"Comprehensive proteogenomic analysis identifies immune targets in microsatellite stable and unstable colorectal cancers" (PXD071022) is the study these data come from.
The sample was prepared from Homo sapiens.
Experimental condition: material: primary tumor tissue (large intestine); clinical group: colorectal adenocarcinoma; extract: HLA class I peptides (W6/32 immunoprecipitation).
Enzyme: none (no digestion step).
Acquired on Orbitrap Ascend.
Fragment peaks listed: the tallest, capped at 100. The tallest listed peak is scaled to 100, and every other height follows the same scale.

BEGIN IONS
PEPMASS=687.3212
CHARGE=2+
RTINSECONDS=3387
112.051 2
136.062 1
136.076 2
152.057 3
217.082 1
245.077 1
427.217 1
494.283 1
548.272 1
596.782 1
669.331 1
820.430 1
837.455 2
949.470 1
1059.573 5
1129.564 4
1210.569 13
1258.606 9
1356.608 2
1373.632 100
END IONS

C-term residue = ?
The residue is tyrosine (Y).

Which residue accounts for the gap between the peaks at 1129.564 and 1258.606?
The peaks are 129.042 apart, matching glutamate (E) with residue mass 129.043.

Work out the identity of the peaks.
136.076 immonium Y
217.082 a2
245.077 b2
494.283 y3
596.782 b9 2+
820.430 y6-NH3
837.455 y6
949.470 y7-NH3
1129.564 y8
1258.606 y9
1373.632 prec

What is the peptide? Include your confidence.
DEYETLERRY [very high]

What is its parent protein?
Filamin A-interacting protein 1-like (FILIP1L, Q4L180), residues 654 to 663.